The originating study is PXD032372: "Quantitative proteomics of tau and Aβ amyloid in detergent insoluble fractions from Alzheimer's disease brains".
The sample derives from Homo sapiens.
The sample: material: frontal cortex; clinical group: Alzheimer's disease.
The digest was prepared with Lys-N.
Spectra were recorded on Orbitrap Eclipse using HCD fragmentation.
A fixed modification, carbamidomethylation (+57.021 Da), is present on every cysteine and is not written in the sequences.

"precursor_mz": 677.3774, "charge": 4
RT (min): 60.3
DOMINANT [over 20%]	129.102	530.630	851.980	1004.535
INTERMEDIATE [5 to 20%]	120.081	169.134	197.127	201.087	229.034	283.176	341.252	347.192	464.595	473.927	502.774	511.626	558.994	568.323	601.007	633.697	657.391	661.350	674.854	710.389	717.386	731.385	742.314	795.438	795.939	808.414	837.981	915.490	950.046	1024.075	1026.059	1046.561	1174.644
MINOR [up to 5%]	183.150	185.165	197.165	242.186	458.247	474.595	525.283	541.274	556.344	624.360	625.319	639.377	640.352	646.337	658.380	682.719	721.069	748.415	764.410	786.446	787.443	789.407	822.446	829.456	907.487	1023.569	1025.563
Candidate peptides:
* KLVGGTTPGKGGQTHLGLPVFNTVKEA, fairly confident, 90%
Mods: none
Elemental formula: C121H200N34O36
Share of listed intensity explained: 55%
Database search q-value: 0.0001
Protein match: Succinate--CoA ligase [ADP/GDP-forming] subunit alpha, mitochondrial (SUCLG1, P53597)
Neutral mass: 2705.480 Da
Order not fixed by the main ion series: K1-L2, G4-T6, P8-H15, N22-V24, K25-A27
Peak labels:
347.192 → y3 +KEA
661.350 → y6 +NTV
808.414 → y7 +F
907.487 → y8 +V
1004.535 → y9 +P
502.774 → y9++
1174.644 → y11 +GL
1025.563 → y20++
822.446 → y25+++
242.186 → b2 +KL
341.252 → b3 +V
556.344 → b6 +GGT
657.391 → b7 +T
710.389 → b15++
473.927 → b15+++
511.626 → b16+++ +L
795.438 → b17++ +G
530.630 → b17+++
851.980 → b18++ +L
568.323 → b18+++
950.046 → b20++ +PV
633.697 → b20+++
1023.569 → b21++ +F
682.719 → b21+++
787.443 → b24+++ +NTV
201.087 → y2-H2O
639.377 → b7-H2O
169.134 → int PV-CO
197.127 → int PV
283.176 → int PGK
120.081 → imm. F
795.939 → b17++ iso1
1024.075 → b21++ iso1
1026.059 → y20++ iso1